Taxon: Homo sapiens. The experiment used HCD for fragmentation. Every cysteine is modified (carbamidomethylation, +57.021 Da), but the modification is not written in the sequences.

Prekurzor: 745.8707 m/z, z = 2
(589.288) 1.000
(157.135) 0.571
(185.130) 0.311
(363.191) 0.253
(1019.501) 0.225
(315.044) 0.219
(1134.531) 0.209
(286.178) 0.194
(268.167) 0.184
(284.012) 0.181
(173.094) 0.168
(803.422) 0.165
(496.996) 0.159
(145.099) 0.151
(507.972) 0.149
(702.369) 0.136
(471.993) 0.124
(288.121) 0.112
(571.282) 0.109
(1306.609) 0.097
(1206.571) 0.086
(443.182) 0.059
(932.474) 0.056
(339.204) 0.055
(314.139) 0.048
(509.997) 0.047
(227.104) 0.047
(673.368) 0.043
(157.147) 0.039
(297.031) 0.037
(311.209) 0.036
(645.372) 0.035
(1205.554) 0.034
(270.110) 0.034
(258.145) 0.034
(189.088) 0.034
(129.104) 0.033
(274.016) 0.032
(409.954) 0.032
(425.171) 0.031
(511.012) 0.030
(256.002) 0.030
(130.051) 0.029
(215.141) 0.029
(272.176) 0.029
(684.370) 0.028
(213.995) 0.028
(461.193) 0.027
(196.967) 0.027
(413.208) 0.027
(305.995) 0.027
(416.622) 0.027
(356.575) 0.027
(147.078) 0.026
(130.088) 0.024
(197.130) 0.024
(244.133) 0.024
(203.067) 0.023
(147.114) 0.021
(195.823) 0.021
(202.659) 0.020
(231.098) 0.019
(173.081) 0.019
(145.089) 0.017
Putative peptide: AITADSETLPESEK [0.99]
Mods: none
Monoisotopic mass: 1489.7148 Da
Share of listed intensity explained: 72%
Backbone bonds with an ion: 10 of 13
Protein: DNA repair endonuclease XPF (ERCC4, Q92889)
Location: 830-843
Organism: Homo sapiens
Peak assignments: 147.114 (y1) | 363.191 (y3) | 589.288 (y5) | 702.369 (y6) | 803.422 (y7) | 932.474 (y8) | 1019.501 (y9) | 1134.531 (y10) | 1205.554 (y11) | 1306.609 (y12) | 185.130 (b2) | 286.178 (b3) | 129.104 (y1-H2O) | 130.088 (y1-NH3) | 258.145 (y2-H2O) | 571.282 (y5-H2O) | 684.370 (y6-H2O) | 268.167 (b3-H2O) | 339.204 (b4-H2O) | 157.135 (a2) | 145.099 (int TA-CO) | 173.094 (int TA) | 197.130 (int IT-H2O) | 203.067 (int DS) | 215.141 (int IT) | 227.104 (int PE) | 231.098 (int ET) | 270.110 (int TAD-H2O) | 288.121 (int TAD) | 314.139 (int PES) | 443.182 (int PESE)